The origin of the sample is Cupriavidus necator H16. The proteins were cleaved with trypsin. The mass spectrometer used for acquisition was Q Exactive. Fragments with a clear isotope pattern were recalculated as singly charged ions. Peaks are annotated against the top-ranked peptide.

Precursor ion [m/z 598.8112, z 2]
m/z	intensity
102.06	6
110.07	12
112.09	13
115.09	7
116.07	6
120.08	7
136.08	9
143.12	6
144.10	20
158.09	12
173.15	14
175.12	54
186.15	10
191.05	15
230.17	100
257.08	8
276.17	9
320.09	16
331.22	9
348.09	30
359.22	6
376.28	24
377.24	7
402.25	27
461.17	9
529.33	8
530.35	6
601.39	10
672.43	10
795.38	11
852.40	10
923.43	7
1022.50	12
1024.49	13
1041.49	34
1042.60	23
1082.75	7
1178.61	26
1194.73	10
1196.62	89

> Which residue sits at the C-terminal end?
R (arginine).

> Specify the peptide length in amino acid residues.
Residue count: 9.

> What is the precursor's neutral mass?
It comes to 1195.608 Da, via (m/z − 1.00728) × 2.

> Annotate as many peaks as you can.
112.09 [imm(R-NH3)], 136.08 [imm(Y)], 158.09 [y1-NH3+], 175.12 [y1+], 230.17 [intact tag], 331.22 [a1+], 359.22 [b1+], 402.25 [y4+], 795.38 [b5+], 852.40 [b6+], 923.43 [b7+], 1022.50 [b8+], 1196.62 [parent+]

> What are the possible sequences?
[+229.1629]-Q[+0.9840]SYADGAVR (prob. 98%)

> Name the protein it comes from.
4-hydroxy-tetrahydrodipicolinate reductase (dapB, Q0K705), residues 235 to 243.